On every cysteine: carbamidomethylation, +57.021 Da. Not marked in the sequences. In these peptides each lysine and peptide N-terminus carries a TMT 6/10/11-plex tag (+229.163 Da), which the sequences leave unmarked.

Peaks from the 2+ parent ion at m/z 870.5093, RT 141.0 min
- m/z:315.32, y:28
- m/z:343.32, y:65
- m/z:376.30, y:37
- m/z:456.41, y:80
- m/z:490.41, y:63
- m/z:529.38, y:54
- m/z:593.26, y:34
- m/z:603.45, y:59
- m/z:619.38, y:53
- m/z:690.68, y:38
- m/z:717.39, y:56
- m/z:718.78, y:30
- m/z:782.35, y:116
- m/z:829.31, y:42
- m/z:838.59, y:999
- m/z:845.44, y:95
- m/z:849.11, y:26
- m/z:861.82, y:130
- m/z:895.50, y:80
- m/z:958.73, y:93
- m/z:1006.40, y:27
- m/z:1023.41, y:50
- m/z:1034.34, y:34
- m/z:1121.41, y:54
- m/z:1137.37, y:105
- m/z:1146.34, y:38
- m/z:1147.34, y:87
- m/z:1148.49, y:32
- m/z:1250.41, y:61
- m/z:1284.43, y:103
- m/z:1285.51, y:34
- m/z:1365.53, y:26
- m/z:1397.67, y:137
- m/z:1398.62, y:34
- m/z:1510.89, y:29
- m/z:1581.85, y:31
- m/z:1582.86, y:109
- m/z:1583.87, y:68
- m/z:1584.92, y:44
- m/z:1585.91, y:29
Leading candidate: ILFNQLYENK (prob. 99%)
Mods: only the fixed ones
Chemical formula: C76[13C]8H132N16[15N]2O21
Calculated monoisotopic mass: 1739.0024 Da
Backbone bonds with an ion: 9 of 9
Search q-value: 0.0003
Taxon: Homo sapiens
Neutral mass: 1739.004 Da
Fragment assignments: y9 = 1397.67, y4 = 782.35, y7 = 1137.37, y8 = 1284.43, b5 = 845.44, b6 = 958.73, b2 = 456.41, y5 = 895.50, b1 = 343.32, y2 = 490.41, b3 = 603.45, b4 = 717.39, b7 = 1121.41, y3 = 619.38, y6 = 1023.41, y1 = 376.30, y8 M+1 = 1285.51, y9 M+1 = 1398.62, a1 = 315.32, y6-NH3 = 1006.40

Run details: The biological source of the sample is Homo sapiens. Conditions of this sample: run type: fraction series; material: hiPSC-derived pancreatic endocrine cells and adult pancreatic islets (mixed in TMT pool); extract: basic pH reversed-phase peptide fraction. Protease: trypsin. Fragmentation by CID; spectra measured on Orbitrap Fusion. Fragment m/z values are accurate only to about 0.5.